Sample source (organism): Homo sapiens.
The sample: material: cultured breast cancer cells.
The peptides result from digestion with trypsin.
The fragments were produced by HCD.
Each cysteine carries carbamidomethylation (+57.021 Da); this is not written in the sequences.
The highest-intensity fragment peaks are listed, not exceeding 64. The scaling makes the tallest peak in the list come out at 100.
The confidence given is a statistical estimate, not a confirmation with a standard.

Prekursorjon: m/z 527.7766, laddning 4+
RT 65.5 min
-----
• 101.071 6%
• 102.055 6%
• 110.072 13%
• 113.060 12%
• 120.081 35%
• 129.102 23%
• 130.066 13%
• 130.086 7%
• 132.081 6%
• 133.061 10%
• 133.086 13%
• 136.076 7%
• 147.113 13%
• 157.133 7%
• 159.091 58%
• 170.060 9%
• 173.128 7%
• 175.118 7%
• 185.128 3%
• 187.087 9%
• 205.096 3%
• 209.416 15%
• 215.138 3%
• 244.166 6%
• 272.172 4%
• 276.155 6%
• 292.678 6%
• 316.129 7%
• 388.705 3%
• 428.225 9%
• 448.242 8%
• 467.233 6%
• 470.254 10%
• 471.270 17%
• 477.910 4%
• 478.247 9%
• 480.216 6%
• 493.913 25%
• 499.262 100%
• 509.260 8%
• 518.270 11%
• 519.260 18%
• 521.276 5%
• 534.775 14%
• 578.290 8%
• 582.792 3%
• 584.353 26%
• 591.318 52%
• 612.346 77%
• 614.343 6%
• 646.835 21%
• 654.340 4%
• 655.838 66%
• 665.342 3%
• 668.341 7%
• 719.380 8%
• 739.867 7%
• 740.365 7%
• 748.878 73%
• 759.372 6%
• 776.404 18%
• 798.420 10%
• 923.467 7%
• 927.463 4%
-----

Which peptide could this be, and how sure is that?
AREAAIWELEERHLQEK 99%

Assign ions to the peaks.
101.071: imm. Q; 102.055: imm. E; 110.072: imm. H; 129.102: y1-H2O+; 130.066: y2-NH3++; 130.086: y1-NH3+; 147.113: y1+; 157.133: AI-CO internal; 159.091: imm. W; 185.128: AI internal; 276.155: y2+; 316.129: WE internal; 428.225: b4+; 470.254: y7++; 471.270: a5+; 499.262: b5+; 534.775: y8++; 584.353: a6+; 591.318: y9++; 612.346: b6+; 646.835: y10-H2O++; 655.838: y10++; 739.867: y11-H2O++; 740.365: y11-NH3++; 748.878: y11++; 798.420: b7+; 927.463: b8+

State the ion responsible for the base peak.
m/z 499.262 corresponds to b5+, i.e. the first 5 residues (AREAA), charge 1+.

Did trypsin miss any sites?
Cleavage was missed after R2 and R12, for a total of 2.

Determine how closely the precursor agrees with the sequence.
The m/z should be 527.7775 in theory, so the error is -1.8 ppm.